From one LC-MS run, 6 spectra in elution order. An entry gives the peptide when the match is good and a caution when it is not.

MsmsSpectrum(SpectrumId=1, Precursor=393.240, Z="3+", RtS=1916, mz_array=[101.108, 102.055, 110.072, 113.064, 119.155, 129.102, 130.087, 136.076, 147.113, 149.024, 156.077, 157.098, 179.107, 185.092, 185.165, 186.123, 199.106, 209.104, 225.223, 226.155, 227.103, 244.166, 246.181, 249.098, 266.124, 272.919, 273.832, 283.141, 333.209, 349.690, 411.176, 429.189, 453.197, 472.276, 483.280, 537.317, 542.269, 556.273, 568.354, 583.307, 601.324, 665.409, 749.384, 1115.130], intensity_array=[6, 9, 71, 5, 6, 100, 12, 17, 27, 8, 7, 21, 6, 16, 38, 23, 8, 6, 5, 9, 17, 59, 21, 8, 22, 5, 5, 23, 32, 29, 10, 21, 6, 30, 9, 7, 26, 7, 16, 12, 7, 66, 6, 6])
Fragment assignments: y1 +K 147.113, y2 +P 244.166, y5 +PAR 568.354, y6 +P 665.409, y6^2+ 333.209, y9^2+ +DGK 483.280, y1-18 129.102, y1-17 130.087, y2-18 226.155, a2 185.165, imm K 101.108
Suggested sequence: LVDGKPPARPK, 90%
Calculated monoisotopic mass: 1176.6979 Da | Share of listed intensity explained: 44% | Order taken from the database: L1-V2, D3-K5, P7-R9

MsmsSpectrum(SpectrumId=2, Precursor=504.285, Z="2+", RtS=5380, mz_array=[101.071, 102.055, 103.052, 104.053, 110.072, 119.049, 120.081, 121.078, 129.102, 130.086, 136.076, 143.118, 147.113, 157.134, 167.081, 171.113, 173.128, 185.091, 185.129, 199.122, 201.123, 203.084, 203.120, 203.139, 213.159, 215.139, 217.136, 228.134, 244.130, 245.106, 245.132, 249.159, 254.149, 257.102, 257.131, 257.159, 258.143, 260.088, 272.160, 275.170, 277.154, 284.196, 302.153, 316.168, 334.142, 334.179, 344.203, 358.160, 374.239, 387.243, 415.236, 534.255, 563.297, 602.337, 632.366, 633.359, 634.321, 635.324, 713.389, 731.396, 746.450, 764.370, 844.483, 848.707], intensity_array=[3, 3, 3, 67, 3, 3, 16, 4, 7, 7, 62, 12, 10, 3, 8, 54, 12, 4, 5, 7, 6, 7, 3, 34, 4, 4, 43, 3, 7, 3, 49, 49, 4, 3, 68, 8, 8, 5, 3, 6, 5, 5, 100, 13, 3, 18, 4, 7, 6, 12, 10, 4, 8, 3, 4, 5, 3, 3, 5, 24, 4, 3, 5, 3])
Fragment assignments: -
Suggested sequence: no peptide assigned

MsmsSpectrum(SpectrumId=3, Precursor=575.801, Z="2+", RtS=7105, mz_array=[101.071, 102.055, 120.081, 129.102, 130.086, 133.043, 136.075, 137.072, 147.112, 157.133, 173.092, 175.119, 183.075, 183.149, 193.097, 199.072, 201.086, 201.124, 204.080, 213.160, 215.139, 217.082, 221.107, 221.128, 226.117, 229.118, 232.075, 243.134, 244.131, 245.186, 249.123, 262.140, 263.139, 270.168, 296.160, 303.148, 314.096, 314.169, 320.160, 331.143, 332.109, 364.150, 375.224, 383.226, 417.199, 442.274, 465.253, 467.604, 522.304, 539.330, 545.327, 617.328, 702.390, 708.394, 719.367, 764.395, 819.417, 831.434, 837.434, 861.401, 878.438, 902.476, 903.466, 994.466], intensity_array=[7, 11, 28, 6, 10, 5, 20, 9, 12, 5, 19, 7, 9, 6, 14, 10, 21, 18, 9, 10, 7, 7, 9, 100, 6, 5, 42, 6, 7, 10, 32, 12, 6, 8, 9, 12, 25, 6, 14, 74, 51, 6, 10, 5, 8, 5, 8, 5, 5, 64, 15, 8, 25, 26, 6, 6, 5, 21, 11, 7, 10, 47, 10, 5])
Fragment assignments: y1 +K 147.112, y2 +D 262.140, y3 +I 375.224, y5 +GI 545.327, y6 +Y 708.394, y7 +E 837.434, b2 +EA 201.086, b3 +L 314.169, y1-18 129.102, y1-17 130.086, y2-18 244.131, y7-18 819.417, b2-18 183.075, b3-18 296.160, a1 102.055, a2 173.092, imm Y 136.075
Suggested sequence: EALEYGIIDK, 95%
Calculated monoisotopic mass: 1149.5918 Da | Share of listed intensity explained: 21% | Order taken from the database: E1-A2, G6-I7

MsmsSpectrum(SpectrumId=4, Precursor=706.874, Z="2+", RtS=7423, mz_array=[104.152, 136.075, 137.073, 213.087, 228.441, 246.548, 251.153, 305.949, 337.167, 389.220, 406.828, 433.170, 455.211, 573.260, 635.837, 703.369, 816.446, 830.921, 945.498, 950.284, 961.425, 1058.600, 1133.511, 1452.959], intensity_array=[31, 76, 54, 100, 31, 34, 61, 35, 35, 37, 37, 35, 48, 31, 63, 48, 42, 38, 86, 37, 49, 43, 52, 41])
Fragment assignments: y7 703.369, y8 +L 816.446, y9 +E 945.498, y10 +L 1058.600, y12^2+ +PD 635.837, int PDLE 455.211
Suggested sequence: AAPDLELSANLGNK, 90%
Calculated monoisotopic mass: 1411.7307 Da | Share of listed intensity explained: 29% | Protein match: Uncharacterized protein (LOC112287891, A9SD20) | Order taken from the database: P3-D4, S8-K14

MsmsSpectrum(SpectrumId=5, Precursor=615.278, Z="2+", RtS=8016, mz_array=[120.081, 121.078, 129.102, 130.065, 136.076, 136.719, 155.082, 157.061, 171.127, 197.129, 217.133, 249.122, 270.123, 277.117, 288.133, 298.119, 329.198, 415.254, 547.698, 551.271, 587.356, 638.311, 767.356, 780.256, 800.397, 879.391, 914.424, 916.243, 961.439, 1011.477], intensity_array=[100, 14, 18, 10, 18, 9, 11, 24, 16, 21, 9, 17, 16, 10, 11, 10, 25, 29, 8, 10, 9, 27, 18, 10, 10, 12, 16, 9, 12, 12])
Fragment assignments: y5 638.311, y6 +E 767.356, y7 +F 914.424, y1-18 129.102, b2-18 298.119, a2 288.133, imm F 120.081
Suggested sequence: EWFESFQEK, 90%
Calculated monoisotopic mass: 1228.5401 Da | Share of listed intensity explained: 38% | Protein match: GYF domain-containing protein (LOC112289848, A0A2K1LBS8) | Order taken from the database: E1-W2, S5-K9

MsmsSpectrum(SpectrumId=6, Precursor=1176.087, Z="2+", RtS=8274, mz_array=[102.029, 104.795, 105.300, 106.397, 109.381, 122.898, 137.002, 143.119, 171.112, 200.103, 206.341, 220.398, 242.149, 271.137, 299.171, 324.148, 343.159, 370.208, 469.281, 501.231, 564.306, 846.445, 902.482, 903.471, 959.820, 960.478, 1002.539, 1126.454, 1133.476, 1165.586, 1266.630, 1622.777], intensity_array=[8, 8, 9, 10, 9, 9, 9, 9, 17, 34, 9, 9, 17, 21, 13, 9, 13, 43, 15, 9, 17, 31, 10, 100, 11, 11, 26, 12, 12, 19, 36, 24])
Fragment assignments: -
Suggested sequence: not identified

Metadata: The sample material stems from Physcomitrium patens. Protein digestion was performed with trypsin. Fragmentation: HCD; instrument: Q Exactive.